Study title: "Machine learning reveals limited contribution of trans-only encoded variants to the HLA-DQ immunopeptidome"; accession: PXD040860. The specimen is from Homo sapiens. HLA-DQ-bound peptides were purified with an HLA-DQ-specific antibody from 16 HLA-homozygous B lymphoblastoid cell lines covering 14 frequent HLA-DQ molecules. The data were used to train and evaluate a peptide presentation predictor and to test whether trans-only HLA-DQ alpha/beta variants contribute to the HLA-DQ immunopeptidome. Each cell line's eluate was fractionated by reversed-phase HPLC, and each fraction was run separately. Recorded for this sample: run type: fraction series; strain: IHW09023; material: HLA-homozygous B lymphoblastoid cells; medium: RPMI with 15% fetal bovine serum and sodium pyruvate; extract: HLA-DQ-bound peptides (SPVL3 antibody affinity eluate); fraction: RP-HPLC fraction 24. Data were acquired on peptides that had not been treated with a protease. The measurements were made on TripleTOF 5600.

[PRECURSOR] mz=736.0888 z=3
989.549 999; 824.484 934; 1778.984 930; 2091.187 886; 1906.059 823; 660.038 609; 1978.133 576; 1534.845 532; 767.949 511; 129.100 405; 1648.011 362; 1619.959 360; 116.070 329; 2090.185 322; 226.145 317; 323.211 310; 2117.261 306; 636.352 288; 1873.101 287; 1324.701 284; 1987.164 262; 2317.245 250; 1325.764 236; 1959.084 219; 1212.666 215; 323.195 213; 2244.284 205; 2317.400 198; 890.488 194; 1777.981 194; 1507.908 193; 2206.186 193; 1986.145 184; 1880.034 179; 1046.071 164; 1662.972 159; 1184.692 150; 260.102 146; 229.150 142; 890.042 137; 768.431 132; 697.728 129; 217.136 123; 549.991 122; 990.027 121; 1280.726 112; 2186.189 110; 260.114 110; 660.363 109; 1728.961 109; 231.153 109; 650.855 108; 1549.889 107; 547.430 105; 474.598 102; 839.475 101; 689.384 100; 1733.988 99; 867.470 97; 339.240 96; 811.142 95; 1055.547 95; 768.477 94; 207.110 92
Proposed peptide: PPKPVSKMRMATPLLMQALP (confidence 90%)
Modifications: none | Molecular formula: C99H172N26O24S3 | Error: +11.1 ppm | Matched intensity: 41% | Backbone bonds with an ion: 7 of 19 | From protein: HLA class II histocompatibility antigen gamma chain (CD74, P04233) | Order not shown by the fragments: P1-K3, P4-T12, P13-L14, Q17-A18
Fragment matches: 116.070 [y1]; 229.150 [y2]; 260.102 [int MQ]; 323.211 [b3]; 767.949 [b14²⁺]; 768.431 [y7-NH3]; 824.484 [b15²⁺]; 989.549 [b18²⁺]; 1046.071 [b19²⁺]; 1324.701 [b12]; 1534.845 [b14]; 1778.984 [b16]; 1978.133 [b18]; 2091.187 [b19]